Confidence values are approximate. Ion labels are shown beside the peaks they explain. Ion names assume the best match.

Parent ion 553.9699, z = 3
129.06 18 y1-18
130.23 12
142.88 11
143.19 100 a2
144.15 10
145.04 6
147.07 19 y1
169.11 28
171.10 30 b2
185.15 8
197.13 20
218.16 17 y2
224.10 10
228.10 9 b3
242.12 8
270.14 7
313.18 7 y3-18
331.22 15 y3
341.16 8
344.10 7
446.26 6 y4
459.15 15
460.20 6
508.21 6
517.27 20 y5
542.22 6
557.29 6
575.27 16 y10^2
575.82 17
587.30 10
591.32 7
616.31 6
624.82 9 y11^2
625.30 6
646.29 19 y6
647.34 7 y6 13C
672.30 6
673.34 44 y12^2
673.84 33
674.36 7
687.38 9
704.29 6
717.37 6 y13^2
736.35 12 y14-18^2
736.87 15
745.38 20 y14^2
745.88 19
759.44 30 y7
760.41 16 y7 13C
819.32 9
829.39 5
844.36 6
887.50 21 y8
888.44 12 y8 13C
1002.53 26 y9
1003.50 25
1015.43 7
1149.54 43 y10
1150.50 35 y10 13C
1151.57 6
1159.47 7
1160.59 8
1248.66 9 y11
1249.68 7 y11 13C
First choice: GLGSPVFDKLEADLAK, probability 99%
Mods: none | Calculated monoisotopic mass: 1658.8879 Da | Share of listed intensity explained: 60% | Protein match: Chorismate synthase (aroC, Q110N5) | Residues: 220-235 | Taxon: Trichodesmium erythraeum

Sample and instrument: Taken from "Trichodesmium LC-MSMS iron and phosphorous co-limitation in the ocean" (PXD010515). Sample species: Trichodesmium erythraeum IMS101. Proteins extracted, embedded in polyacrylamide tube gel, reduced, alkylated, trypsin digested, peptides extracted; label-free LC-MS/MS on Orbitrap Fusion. The proteins underwent trypsin digestion. Instrument: Orbitrap Fusion. Fragments were measured at unit resolution, so match them within 0.5 m/z.